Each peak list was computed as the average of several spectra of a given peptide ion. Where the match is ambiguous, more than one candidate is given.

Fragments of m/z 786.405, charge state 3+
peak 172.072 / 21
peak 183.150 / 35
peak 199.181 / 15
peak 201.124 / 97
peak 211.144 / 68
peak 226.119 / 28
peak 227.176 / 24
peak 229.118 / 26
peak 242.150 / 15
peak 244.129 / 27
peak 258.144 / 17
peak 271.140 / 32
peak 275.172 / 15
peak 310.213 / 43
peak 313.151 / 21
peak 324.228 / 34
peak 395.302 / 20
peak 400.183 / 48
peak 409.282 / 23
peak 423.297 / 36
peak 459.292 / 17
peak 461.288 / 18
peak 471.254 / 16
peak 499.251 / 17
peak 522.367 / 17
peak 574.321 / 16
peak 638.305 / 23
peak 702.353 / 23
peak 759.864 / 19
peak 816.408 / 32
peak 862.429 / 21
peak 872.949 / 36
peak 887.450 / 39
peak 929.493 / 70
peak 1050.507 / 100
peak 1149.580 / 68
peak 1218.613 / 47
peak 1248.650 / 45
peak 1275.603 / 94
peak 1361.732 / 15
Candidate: DIN(+0.98)GVLLLDKPQGMSSNDALQK (99%)
PTMs: deamidation on N3
Chemical formula: C100H169N27O36S
Protein match: tRNA pseudouridine synthase B (truB, P60340)
Organism: Escherichia coli
Order taken from the database: D1-I2, N3-V5, P11-M14, S15-N17, A19-L20, Q21-K22
Labelled peaks: 199.181 LL-CO internal; 201.124 a2; 226.119 PQ internal; 227.176 LL internal; 229.118 b2; 242.150 LQ internal; 244.129 DK internal; 258.144 y2-NH3; 275.172 y2; 459.292 y4; 574.321 y5; 638.305 y12^2+; 702.353 y13^2+; 759.864 y14^2+; 816.408 y15^2+; 862.429 y8; 872.949 y16^2+; 929.493 y17^2+; 1275.603 y12

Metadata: Species: Escherichia coli. The method of fragmentation was HCD.